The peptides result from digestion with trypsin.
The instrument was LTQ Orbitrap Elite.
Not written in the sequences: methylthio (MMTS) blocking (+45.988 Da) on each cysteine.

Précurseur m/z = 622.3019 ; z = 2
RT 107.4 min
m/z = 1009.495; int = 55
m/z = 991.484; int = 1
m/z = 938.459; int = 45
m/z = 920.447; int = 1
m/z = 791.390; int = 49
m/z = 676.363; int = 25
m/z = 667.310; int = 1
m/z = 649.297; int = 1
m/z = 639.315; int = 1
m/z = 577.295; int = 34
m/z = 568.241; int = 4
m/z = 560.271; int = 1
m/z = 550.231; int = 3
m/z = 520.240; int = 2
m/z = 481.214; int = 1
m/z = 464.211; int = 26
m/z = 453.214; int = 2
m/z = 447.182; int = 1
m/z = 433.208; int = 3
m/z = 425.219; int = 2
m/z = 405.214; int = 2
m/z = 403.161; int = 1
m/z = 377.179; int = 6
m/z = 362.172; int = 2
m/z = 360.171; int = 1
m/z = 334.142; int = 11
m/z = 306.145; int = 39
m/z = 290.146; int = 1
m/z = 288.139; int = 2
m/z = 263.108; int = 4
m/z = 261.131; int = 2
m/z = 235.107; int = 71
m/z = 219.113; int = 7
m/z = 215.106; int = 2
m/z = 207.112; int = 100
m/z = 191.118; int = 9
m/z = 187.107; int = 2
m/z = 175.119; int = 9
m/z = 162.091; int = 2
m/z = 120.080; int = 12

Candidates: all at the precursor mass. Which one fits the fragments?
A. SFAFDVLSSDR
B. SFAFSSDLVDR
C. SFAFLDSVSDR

Candidate A, SFAFDVLSSDR. Totals of matched b and y ions: 14 for A, 8 for B and 9 for C.

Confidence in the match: almost certain, 99%
Ions assigned: 175.12 y1, 290.15 y2, 377.18 y3, 464.21 y4, 577.30 y5, 676.36 y6, 791.39 y7, 938.46 y8, 1009.50 y9, 235.11 b2, 306.15 b3, 453.21 b4, 568.24 b5, 667.31 b6, 447.18 y4-NH3, 560.27 y5-NH3, 920.45 y8-H2O, 991.48 y9-H2O, 550.23 b5-H2O, 649.30 b6-H2O, 207.11 a2, 425.22 a4, 639.32 a6, 191.12 int. FA-CO, 219.11 int. FA, 334.14 int. AFD, 362.17 int. FDV, 433.21 int. AFDV, 120.08 imm. F